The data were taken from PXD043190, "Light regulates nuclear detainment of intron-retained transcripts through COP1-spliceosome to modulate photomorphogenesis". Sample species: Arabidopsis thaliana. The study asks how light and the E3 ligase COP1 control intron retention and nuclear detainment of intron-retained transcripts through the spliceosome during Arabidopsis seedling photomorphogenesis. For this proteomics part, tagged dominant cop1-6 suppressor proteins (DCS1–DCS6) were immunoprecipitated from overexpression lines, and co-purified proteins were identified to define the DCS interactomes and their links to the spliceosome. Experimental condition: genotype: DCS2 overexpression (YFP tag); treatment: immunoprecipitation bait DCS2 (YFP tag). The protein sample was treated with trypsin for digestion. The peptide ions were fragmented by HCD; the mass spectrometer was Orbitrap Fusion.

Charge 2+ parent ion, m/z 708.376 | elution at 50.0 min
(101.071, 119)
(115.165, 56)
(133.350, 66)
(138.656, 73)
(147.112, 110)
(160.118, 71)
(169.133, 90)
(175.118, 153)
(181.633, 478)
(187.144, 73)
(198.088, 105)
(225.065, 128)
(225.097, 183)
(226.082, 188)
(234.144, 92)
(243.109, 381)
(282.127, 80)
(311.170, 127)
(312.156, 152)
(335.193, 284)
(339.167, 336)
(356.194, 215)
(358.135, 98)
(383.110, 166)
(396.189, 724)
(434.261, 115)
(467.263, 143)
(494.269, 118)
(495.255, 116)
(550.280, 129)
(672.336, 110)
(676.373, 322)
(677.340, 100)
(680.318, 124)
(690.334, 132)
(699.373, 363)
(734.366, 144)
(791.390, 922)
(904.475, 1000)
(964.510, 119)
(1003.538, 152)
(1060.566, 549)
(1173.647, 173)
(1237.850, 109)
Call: QNLGVIGGQDVTSK 0.99
PTMs: none; Formula: C59H102N18O22; Share of listed intensity explained: 68%; Backbone bonds with an ion: 11 of 13; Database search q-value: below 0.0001; Residues whose order the peaks leave open: Q1-N2, Q9-D10
Peaks accounted for: a1 = 101.071 | y1 = 147.112 | b2-H2O = 225.097 | b2-NH3 = 226.082 | y2 = 234.144 | b2 = 243.109 | y3 = 335.193 | b3-NH3 = 339.167 | b3 = 356.194 | GGQD internal = 358.135 | b4-NH3 = 396.189 | y4 = 434.261 | b5-H2O = 494.269 | b5-NH3 = 495.255 | y6 = 677.340 | precursor-H2O++ = 699.373 | y7 = 734.366 | y8 = 791.390 | y9 = 904.475 | y10 = 1003.538 | y11 = 1060.566 | y12 = 1173.647